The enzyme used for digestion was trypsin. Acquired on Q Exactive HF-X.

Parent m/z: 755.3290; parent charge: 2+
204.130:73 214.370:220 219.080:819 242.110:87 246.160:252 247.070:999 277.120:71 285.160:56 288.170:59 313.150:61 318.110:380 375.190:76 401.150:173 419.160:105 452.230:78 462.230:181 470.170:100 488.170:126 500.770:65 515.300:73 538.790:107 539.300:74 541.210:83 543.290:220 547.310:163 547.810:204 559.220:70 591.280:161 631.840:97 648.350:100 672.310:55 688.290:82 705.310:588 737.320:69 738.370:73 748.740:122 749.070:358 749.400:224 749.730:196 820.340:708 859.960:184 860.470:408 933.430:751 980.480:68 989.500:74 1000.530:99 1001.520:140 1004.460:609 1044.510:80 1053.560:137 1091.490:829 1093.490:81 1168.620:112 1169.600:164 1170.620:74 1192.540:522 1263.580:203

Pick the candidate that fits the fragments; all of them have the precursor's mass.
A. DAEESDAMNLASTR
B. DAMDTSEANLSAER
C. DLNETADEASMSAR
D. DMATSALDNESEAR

Answer: D (DMATSALDNESEAR). Number of matched b and y ions: 1 for A, 3 for B, 1 for C and 13 for D.

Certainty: 99%
Fragment matches: b2 (247.07), y10 (1091.49), a2 (219.08), y8 (933.43), y7 (820.34), y9 (1004.46), y6 (705.31), y11 (1192.54), b3 (318.11), y2 (246.16), y12 (1263.58), y4 (462.23), b4-H2O (401.15), y5 (591.28), b4 (419.16), y6-NH3 (688.29), b6-H2O (559.22), b7-H2O (672.31)